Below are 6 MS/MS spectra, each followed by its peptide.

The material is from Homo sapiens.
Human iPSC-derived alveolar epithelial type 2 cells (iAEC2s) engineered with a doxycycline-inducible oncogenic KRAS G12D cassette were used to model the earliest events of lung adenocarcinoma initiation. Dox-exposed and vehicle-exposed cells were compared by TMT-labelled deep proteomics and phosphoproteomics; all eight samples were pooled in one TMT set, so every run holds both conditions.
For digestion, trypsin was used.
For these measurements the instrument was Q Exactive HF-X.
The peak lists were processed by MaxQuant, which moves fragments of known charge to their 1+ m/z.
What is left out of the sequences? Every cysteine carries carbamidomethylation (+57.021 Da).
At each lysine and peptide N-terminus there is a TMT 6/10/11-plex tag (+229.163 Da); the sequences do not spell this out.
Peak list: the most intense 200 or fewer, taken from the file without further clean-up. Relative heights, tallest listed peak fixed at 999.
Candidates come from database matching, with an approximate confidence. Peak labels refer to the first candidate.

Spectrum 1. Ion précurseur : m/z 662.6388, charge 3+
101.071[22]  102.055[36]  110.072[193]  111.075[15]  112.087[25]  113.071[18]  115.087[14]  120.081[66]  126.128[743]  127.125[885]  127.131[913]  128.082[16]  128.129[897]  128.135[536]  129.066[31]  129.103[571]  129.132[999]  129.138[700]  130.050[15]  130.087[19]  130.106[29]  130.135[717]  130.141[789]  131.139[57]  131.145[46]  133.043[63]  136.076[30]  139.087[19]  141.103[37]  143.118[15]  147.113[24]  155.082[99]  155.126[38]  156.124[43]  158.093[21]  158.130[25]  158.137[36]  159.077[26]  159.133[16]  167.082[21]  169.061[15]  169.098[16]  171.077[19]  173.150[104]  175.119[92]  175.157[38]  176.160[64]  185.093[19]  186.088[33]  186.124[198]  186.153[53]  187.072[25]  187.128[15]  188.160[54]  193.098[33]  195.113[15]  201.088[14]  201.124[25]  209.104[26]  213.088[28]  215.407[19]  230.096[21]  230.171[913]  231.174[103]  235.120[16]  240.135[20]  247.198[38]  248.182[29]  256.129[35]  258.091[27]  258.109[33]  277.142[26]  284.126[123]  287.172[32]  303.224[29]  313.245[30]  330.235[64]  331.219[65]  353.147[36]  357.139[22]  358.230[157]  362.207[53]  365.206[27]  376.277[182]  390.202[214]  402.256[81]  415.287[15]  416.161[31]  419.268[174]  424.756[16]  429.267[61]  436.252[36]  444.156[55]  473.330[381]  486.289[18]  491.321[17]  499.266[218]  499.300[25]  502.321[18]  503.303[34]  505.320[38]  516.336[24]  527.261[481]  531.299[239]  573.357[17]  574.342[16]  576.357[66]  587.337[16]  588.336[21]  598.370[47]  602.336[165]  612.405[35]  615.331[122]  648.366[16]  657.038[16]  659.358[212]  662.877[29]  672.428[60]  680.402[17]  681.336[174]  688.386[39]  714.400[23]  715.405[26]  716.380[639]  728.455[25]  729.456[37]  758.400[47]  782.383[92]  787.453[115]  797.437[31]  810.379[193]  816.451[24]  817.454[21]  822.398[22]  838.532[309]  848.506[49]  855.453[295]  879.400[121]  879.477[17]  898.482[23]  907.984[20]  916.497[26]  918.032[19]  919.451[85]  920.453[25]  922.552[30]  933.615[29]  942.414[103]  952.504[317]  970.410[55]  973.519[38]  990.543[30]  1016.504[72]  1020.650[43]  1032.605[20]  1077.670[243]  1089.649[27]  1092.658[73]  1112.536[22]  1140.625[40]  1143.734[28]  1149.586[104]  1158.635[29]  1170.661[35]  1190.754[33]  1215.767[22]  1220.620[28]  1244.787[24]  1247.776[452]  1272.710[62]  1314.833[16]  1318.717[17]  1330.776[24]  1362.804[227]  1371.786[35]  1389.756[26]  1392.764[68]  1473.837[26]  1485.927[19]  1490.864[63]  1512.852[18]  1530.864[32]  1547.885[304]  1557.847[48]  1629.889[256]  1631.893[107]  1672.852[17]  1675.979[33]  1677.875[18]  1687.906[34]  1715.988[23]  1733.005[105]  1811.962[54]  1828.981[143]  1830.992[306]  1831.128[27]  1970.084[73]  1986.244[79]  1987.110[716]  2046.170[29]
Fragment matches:
101.07: Imm-Q
102.06: Imm-E
110.07: Imm-H
111.08: Imm-H isotope
112.09: Imm-R-NH3
126.13: reporter ion
127.13: reporter ion
127.13: reporter ion
128.13: reporter ion
128.14: reporter ion
129.13: reporter ion
129.14: reporter ion
130.14: reporter ion
130.14: reporter ion
131.14: reporter ion
131.15: reporter ion
133.04: Imm-C(cam)
158.09: y1-NH3
175.12: y1
230.17: cleaved tag
231.17: cleaved tag isotope
362.21: a1
390.20: b1
499.27: a2
499.30: y4-CH4SO
527.26: b2
598.37: y5-CH4SO
681.34: b4
758.40: y6-CH4SO
782.38: a5
810.38: b5
822.40: y6
855.45: y7-CH4SO
919.45: y7
920.45: y7 isotope
942.41: a6
952.50: y8-CH4SO
970.41: b6
1016.50: y8
1112.54: y9-CH4SO
Top candidate: CHPGECPPCVQM[+15.9949]LR (90%)
Mods: oxidation on M12; Taxon: Homo sapiens

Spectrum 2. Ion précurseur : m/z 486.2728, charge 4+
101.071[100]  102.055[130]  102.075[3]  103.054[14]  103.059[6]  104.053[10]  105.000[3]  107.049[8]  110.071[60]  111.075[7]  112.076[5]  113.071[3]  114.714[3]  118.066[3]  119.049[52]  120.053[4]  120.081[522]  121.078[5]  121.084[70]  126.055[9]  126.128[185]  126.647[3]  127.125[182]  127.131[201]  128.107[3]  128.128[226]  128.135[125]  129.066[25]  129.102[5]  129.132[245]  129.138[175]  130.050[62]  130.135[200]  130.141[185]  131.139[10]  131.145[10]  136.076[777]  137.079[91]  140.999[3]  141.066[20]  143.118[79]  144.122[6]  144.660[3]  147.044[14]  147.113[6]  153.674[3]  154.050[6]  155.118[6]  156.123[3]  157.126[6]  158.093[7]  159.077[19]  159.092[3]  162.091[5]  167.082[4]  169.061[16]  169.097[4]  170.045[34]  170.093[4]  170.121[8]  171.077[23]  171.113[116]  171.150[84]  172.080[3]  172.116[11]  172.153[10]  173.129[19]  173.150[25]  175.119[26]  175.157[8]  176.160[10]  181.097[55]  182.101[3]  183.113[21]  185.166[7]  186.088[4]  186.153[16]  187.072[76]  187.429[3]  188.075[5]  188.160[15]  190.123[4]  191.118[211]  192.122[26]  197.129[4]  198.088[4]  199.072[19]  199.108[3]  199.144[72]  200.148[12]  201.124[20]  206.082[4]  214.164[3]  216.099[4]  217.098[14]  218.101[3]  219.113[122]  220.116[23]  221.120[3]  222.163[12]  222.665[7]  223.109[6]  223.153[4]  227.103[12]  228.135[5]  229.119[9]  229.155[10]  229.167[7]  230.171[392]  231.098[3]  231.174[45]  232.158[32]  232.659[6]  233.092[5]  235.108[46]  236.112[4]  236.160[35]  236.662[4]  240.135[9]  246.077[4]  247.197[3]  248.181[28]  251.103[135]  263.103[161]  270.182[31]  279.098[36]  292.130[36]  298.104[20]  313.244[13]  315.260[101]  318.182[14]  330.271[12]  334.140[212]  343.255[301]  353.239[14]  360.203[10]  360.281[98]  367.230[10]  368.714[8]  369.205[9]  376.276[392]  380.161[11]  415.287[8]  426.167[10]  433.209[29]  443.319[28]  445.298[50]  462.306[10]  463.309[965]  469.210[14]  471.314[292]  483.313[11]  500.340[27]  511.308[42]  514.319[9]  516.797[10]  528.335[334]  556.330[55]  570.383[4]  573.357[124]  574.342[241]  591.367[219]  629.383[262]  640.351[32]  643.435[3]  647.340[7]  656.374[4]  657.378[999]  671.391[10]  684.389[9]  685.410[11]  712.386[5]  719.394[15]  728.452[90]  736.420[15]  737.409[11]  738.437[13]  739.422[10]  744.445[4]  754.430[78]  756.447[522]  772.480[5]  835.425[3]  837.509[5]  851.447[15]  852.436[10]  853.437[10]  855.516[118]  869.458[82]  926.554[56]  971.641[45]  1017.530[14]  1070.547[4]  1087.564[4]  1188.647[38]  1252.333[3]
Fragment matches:
101.07: Imm-Q
102.06: Imm-E
102.08: Imm-Q isotope
103.06: Imm-E isotope
120.08: Imm-F
121.08: Imm-F isotope
126.13: reporter ion
127.13: reporter ion
127.13: reporter ion
128.13: reporter ion
128.14: reporter ion
129.13: reporter ion
129.14: reporter ion
130.14: reporter ion
130.14: reporter ion
131.14: reporter ion
131.15: reporter ion
136.08: Imm-Y
137.08: Imm-Y isotope
143.12: internal VA-CO
144.12: internal VA-CO isotope
158.09: internal QG-CO
159.08: internal GE-CO
169.06: internal GE-H2O
171.11: internal VA
171.15: internal VV-CO
172.12: internal VA isotope
172.15: internal VV-CO isotope
186.09: internal QG
187.07: internal GE
188.08: internal GE isotope
191.12: internal AF-CO
192.12: internal AF-CO isotope
198.09: internal QS-H2O
199.14: internal VV
200.15: internal VV isotope
201.12: internal EV-CO
216.10: internal QS
219.11: internal AF
220.12: internal AF isotope
221.12: internal AF 2nd isotope
223.15: y2-H2O++
229.12: internal EV
230.17: cleaved tag
231.17: cleaved tag isotope
232.16: y2++
232.66: y2++ isotope
235.11: internal FD-CO
236.11: internal FD-CO isotope
251.10: internal DY-CO
263.10: internal FD
270.18: internal VVA
279.10: internal DY
292.13: internal YQ
315.26: a1
318.18: internal VAF
334.14: internal AFD
343.26: b1
368.71: y4-H2O++
369.21: y4-NH3++
376.28: y1
426.17: internal FDY
433.21: internal VAFD
443.32: a2
445.30: y2-H2O
463.31: y2
471.31: b2
500.34: a3
511.31: b3-NH3
528.34: b3
573.36: y3-H2O
574.34: y3-NH3
591.37: y3
629.38: a4
640.35: b4-NH3
657.38: b4
728.45: a5
736.42: y4-H2O
737.41: y4-NH3
738.44: b5-H2O
739.42: b5-NH3
754.43: y4
756.45: b5
837.51: b6-H2O
851.45: y5-H2O
852.44: y5-NH3
853.44: y5-NH3 isotope
855.52: b6
869.46: y5
926.55: b7
1070.55: y7-NH3
1087.56: y7
1188.65: b9
Top candidate: LQGEVVAFDYQSK (99%)
Mods: only the fixed ones; Taxon: Homo sapiens

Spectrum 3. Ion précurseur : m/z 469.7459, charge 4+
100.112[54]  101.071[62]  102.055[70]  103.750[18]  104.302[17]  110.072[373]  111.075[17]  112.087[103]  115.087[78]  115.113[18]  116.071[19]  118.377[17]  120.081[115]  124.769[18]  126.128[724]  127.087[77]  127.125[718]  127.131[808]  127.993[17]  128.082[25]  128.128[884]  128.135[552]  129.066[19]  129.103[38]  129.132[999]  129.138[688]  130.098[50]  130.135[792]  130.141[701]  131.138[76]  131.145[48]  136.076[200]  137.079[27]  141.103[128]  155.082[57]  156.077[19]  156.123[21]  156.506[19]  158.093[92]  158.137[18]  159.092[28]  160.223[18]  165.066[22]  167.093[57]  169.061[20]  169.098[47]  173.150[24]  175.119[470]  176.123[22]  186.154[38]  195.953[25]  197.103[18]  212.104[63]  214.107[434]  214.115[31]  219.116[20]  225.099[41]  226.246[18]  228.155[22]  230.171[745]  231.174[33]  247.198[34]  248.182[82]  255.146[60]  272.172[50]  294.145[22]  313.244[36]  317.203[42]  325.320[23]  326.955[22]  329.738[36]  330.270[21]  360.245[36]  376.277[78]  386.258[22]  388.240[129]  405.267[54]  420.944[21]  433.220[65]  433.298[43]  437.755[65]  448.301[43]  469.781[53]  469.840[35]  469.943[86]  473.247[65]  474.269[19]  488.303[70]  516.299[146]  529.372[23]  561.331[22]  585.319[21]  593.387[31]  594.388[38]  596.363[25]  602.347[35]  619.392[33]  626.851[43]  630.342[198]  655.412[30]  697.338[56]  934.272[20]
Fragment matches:
101.07: Imm-Q
110.07: Imm-H
111.08: Imm-H isotope
112.09: Imm-R-NH3
126.13: reporter ion
127.13: reporter ion
127.13: reporter ion
128.13: reporter ion
128.14: reporter ion
129.13: reporter ion
129.14: reporter ion
130.14: reporter ion
130.14: reporter ion
131.14: reporter ion
131.15: reporter ion
158.09: y1-NH3
175.12: y1
176.12: y1 isotope
212.10: internal PGG
230.17: cleaved tag
231.17: cleaved tag isotope
255.15: y2-NH3
272.17: y2
317.20: b1
360.25: a2
388.24: b2
433.22: y8++
473.25: y4
488.30: a3
516.30: b3
602.35: a4
630.34: b4
697.34: y6
Top candidate: SAQNLPGGGPASHSNPR (99%)
Mods: only the fixed ones; Taxon: Homo sapiens

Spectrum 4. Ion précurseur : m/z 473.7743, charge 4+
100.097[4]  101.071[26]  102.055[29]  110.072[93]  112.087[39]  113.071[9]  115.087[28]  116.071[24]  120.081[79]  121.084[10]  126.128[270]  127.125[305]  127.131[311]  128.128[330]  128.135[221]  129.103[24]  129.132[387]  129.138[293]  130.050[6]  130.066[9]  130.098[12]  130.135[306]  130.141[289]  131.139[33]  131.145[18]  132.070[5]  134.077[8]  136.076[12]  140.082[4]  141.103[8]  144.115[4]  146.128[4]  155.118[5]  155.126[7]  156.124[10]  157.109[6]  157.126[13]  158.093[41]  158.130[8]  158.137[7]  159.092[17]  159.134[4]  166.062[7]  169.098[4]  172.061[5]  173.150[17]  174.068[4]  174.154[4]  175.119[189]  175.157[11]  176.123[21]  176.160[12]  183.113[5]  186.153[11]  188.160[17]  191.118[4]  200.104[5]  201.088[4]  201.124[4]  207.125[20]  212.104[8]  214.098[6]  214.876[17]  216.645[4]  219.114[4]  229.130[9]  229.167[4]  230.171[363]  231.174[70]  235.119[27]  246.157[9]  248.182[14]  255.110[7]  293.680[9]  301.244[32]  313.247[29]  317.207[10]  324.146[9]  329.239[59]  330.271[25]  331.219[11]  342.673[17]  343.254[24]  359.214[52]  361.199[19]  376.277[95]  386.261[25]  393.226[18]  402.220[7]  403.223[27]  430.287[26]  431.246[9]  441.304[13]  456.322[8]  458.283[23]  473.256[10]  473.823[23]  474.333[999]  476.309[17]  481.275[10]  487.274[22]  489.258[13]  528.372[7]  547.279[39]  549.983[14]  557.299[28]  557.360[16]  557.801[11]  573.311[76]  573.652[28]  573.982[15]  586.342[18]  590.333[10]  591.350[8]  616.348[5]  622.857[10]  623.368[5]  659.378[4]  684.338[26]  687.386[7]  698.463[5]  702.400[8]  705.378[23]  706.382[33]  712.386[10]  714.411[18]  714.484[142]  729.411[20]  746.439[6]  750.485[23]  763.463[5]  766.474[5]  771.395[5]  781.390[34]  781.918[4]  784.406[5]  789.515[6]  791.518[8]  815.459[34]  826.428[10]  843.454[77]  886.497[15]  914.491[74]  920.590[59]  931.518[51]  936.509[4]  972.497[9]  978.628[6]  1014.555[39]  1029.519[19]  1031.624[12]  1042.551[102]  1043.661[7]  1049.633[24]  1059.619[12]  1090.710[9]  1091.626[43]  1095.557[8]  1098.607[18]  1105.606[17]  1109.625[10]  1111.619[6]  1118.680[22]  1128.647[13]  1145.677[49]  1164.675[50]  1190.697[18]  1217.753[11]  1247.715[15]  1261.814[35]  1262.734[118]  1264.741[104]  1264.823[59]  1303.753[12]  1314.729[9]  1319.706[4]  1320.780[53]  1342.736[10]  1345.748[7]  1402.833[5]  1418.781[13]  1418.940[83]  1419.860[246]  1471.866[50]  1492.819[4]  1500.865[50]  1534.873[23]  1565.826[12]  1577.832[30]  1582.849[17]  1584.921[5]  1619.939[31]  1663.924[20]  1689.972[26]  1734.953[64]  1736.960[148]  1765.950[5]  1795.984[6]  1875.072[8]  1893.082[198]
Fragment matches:
102.06: Imm-E
112.09: Imm-R-NH3
120.08: Imm-F
121.08: Imm-F isotope
126.13: reporter ion
127.13: reporter ion
127.13: reporter ion
128.13: reporter ion
128.14: reporter ion
129.13: reporter ion
129.14: reporter ion
130.14: reporter ion
130.14: reporter ion
131.14: reporter ion
131.15: reporter ion
157.11: y1-H2O
158.09: y1-NH3
175.12: y1
176.12: y1 isotope
229.13: y2-NH3
230.17: cleaved tag
231.17: cleaved tag isotope
246.16: y2
331.22: a1
359.21: b1
393.23: y3
430.29: a2
458.28: b2
573.31: b3
712.39: b4-NH3
729.41: b4
750.49: y4
815.46: b10-NH3++
826.43: b5-NH3
843.45: b5
920.59: y6
972.50: b6
1029.52: b7
1031.62: y7-H2O
1049.63: y7
Top candidate: EVDRNEGLKFAR (99%)
Mods: only the fixed ones; Taxon: Homo sapiens

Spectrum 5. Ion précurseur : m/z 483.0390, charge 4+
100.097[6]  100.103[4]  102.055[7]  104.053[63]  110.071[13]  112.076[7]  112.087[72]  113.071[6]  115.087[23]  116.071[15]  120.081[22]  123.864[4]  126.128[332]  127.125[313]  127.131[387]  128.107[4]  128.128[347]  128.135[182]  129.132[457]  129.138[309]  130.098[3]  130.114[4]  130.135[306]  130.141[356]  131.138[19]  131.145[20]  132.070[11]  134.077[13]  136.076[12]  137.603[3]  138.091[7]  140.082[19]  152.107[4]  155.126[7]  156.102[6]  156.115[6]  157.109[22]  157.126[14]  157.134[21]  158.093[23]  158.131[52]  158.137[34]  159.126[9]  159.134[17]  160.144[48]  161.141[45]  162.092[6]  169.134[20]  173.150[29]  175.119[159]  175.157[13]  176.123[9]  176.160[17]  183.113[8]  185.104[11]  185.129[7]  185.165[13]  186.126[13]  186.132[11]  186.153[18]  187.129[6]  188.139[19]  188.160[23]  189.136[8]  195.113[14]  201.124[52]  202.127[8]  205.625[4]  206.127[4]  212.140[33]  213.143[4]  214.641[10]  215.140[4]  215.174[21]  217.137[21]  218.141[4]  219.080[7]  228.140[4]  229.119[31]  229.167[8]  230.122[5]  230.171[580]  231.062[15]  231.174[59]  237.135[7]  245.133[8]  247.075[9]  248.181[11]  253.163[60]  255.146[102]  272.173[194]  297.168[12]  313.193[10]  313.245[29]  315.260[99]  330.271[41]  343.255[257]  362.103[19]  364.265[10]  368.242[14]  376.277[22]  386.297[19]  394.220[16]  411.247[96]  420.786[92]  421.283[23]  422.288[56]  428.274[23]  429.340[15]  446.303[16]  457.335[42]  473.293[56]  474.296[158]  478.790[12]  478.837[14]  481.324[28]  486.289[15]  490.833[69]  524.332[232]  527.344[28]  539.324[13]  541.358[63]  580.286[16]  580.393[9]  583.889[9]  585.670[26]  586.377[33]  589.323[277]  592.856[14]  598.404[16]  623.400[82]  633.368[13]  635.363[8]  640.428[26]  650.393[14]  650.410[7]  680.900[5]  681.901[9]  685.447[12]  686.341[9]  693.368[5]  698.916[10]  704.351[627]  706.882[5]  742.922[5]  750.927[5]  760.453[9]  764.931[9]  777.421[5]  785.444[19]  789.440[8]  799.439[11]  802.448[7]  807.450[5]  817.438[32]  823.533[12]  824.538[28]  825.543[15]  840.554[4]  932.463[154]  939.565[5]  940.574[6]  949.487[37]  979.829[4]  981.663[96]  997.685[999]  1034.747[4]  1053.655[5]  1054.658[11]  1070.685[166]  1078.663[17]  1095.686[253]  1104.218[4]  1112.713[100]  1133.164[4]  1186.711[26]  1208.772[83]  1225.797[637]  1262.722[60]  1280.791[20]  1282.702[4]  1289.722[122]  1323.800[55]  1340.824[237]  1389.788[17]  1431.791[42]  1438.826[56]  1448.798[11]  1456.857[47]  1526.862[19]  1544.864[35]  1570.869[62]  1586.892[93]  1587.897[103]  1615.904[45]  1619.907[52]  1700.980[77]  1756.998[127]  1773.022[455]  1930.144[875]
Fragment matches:
104.05: Imm-M
112.09: Imm-R-NH3
126.13: reporter ion
127.13: reporter ion
127.13: reporter ion
128.13: reporter ion
128.14: reporter ion
129.13: reporter ion
129.14: reporter ion
130.14: reporter ion
130.14: reporter ion
131.14: reporter ion
131.15: reporter ion
157.11: y1-H2O
158.09: y1-NH3
175.12: y1
176.12: y1 isotope
201.12: internal DL-CO
202.13: internal DL-CO isotope
214.64: y3++
215.14: y3++ isotope
219.08: internal MD-CO
229.12: internal DL
230.12: internal DL isotope
230.17: cleaved tag
231.06: internal DD
231.17: cleaved tag isotope
247.08: internal MD
255.15: y2-NH3
272.17: y2
315.26: a1
343.26: b1
362.10: internal MDD
411.25: y3-NH3
428.27: y3
429.34: internal KV-CO
446.30: a2
457.34: internal KV
473.29: internal DK
474.30: b2
490.83: y6-NH3++
524.33: y4-NH3
541.36: y4
586.38: internal LDK
589.32: b3
623.40: y5-NH3
640.43: y5
685.45: internal LDKV
686.34: b4-H2O
704.35: b4
742.92: b9-NH3++
785.44: y11-NH3++
789.44: a5
817.44: b5
932.46: b6
997.69: y6
1095.69: y7-NH3
1112.71: y7
1208.77: y8-NH3
1225.80: y8
1289.72: b7
1323.80: y9-NH3
1340.82: y9
1438.83: y10-NH3
1586.89: y11
1587.90: y11 isotope
Top candidate: LMDDLDKVLRPR (99%)
Mods: only the fixed ones; Taxon: Homo sapiens

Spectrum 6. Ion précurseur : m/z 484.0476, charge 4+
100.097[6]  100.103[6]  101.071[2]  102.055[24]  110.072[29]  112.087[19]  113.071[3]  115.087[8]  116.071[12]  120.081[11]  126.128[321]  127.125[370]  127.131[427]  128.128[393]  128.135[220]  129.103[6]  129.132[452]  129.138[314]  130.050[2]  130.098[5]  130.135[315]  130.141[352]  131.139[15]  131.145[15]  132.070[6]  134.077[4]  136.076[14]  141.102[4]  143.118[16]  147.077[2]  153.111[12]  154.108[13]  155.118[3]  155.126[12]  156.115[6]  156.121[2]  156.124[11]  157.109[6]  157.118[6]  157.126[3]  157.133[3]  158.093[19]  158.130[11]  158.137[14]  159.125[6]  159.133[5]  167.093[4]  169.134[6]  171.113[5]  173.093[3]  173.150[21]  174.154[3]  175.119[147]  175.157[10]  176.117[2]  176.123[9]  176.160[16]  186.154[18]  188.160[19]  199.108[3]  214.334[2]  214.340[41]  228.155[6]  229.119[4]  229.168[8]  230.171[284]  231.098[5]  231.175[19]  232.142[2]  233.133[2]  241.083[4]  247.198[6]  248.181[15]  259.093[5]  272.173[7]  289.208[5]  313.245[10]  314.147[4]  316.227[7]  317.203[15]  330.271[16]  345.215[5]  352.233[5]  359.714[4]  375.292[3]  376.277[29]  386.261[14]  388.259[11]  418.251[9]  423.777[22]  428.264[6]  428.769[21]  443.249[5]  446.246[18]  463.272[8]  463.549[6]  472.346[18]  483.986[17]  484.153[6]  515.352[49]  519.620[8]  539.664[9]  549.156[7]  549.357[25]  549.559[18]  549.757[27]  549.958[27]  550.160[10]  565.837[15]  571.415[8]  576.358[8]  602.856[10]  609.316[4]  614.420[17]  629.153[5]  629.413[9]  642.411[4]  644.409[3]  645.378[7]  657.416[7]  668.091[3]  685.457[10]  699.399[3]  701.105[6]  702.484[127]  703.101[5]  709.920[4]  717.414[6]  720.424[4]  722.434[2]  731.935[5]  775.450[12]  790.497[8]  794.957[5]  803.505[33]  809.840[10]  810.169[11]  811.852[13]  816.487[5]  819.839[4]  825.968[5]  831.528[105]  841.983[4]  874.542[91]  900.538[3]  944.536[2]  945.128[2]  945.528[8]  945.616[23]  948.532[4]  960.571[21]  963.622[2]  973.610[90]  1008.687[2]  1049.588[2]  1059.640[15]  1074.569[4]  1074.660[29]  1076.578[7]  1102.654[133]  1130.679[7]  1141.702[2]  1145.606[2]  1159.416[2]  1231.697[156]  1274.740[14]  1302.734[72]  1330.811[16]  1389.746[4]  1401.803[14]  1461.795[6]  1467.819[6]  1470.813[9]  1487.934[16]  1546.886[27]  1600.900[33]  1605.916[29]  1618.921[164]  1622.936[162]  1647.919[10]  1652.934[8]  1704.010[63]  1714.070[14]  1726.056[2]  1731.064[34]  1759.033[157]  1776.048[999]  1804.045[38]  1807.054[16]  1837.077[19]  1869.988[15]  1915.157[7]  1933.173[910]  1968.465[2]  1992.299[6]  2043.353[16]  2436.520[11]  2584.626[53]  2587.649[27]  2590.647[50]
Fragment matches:
102.06: Imm-E
112.09: Imm-R-NH3
126.13: reporter ion
127.13: reporter ion
127.13: reporter ion
128.13: reporter ion
128.14: reporter ion
129.13: reporter ion
129.14: reporter ion
130.14: reporter ion
130.14: reporter ion
131.14: reporter ion
131.15: reporter ion
157.11: y1-H2O
158.09: y1-NH3
175.12: y1
176.12: y1 isotope
230.17: cleaved tag
231.18: cleaved tag isotope
289.21: a1
316.23: y3++
317.20: b1
418.25: a2
428.77: b4-H2O++
446.25: b2
515.35: y2-NH3
539.66: y10+++
565.84: y8++
614.42: y3-NH3
657.42: internal EKAV
685.46: y4-NH3
702.48: y4
803.51: b3
831.53: y5
874.54: b4
945.62: a5
960.57: y6
973.61: b5
1059.64: y7
1074.66: a6
1102.65: b6
1130.68: y8
1231.70: b7
1274.74: a8
1302.73: b8
1401.80: b9
1487.93: y9
1933.17: parent
Top candidate: SEKAVEEAVKR (99%)
Mods: only the fixed ones; Taxon: Homo sapiens